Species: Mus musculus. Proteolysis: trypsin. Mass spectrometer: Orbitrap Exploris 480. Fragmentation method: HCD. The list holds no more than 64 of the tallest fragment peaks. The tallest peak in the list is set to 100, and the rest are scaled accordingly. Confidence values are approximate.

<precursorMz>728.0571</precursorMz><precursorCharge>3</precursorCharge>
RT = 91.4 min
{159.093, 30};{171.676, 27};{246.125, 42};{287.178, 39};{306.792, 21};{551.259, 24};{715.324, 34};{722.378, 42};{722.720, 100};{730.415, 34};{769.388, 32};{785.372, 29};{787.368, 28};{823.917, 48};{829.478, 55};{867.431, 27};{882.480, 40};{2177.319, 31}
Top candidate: RQDQLQLLIEEQDLERR (confidence 0.60)
Ions assigned: {"y4^2": 287.178, "precursor-NH3^3": 722.378, "b6": 769.388, "b7": 882.480}